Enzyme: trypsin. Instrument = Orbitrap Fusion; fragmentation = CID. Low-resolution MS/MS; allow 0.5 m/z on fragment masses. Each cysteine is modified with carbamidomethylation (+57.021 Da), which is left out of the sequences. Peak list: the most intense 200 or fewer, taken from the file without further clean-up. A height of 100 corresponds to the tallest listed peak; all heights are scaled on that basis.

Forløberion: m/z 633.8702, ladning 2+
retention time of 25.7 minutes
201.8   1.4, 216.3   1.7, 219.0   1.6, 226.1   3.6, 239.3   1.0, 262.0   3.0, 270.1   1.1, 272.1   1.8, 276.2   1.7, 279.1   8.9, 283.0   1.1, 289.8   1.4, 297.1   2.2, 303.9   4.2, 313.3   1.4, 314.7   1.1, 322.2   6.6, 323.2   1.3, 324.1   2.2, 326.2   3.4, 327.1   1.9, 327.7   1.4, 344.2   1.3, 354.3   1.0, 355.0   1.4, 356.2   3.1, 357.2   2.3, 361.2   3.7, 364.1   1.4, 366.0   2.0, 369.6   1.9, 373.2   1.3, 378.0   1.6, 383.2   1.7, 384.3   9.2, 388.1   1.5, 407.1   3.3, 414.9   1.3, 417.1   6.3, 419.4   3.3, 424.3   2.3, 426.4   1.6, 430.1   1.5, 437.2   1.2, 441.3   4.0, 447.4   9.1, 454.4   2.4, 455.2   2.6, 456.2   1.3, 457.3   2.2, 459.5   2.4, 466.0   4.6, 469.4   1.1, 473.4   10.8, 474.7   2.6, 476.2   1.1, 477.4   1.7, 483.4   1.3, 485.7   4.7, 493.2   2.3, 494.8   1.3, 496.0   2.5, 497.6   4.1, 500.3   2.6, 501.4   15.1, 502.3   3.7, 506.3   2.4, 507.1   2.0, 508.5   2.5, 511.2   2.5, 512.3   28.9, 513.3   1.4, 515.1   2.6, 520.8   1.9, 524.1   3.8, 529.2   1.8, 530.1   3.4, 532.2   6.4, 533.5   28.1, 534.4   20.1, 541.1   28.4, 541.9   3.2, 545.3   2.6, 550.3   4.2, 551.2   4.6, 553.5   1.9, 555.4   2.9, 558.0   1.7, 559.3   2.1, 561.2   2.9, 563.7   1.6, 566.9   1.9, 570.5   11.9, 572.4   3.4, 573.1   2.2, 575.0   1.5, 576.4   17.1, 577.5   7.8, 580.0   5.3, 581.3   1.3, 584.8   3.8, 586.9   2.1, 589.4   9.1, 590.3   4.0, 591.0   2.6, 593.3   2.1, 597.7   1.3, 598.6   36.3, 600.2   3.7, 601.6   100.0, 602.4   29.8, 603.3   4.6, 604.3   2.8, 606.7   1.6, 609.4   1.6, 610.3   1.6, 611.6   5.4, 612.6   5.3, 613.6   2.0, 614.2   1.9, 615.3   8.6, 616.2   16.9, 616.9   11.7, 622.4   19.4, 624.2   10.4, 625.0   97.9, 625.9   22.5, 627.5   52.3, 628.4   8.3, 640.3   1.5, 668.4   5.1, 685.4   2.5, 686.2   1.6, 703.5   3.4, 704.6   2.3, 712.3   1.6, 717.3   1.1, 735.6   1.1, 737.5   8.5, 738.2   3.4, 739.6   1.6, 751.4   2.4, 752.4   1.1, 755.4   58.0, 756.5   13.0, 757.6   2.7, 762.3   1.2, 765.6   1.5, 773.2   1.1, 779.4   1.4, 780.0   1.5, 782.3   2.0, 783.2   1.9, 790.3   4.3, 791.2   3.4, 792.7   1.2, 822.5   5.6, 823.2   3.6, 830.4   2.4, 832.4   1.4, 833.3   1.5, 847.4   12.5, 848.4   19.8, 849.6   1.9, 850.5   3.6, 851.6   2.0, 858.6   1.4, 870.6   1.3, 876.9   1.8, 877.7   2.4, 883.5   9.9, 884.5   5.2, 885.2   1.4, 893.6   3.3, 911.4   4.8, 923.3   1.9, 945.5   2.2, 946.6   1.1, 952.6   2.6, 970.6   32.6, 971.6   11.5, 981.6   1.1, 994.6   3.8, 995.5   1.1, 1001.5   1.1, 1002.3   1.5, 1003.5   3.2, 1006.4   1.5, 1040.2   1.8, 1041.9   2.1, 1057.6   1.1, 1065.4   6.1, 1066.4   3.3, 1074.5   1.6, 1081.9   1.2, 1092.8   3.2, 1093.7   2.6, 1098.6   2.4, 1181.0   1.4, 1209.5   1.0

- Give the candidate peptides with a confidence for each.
  APQSKQPLLER (99%)

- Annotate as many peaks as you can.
  279.1 [b(3)-H2O]; 297.1 [b(3)]; 356.2 [a(4)]; 384.3 [b(4)]; 512.3 [b(5) or y(4)-H2O]; 589.4 [y(10)-H2O^2]; 598.6 [y(10)^2]; 622.4 [b(6)-H2O]; 625.0 [precursor-H2O^2]; 627.5 [y(5)]; 628.4 [y(5) 13C]; 737.5 [b(7) or y(6)-H2O]; 755.4 [y(6)]; 756.5 [y(6) 13C]; 850.5 [b(8)]; 851.6 [b(8) 13C]; 883.5 [y(7)]; 884.5 [y(7) 13C]; 945.5 [b(9)-H2O]; 946.6 [b(9)-H2O 13C]; 952.6 [y(8)-H2O]; 970.6 [y(8)]; 971.6 [y(8) 13C]; 1098.6 [y(9)]